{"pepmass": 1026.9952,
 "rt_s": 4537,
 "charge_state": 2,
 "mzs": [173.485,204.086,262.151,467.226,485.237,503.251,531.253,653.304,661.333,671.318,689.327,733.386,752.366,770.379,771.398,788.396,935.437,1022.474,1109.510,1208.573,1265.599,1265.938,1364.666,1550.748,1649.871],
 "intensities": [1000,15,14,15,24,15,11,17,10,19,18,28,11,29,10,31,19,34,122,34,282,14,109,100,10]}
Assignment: GTSTGVWVGVSSSDASEALSR - 0.90
Modifications: none
Calculated monoisotopic mass: 2051.9760 Da
Precursor mass error: -0.1 ppm
Share of listed intensity explained: 45%
Cleavages seen: 9 of 20
Residues the ladder does not order: G1-V6, S13-D14, A15-L19, S20-R21
Peaks accounted for: 1265.60 y13; 1109.51 y11; 1364.67 y14; 1550.75 y15; 1022.47 y10; 1208.57 y12; 788.40 b8; 770.38 b8-H2O; 733.39 y7; 485.24 b6-H2O; 935.44 y9; 671.32 b7-H2O; 689.33 b7; 503.25 b6; 262.15 y2; 661.33 a7

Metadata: Sample organism: Sus scrofa. Recorded for this sample: material: vocal fold; treatment: decellularized. Enzyme used for proteolysis: trypsin. Instrument used: Orbitrap Fusion.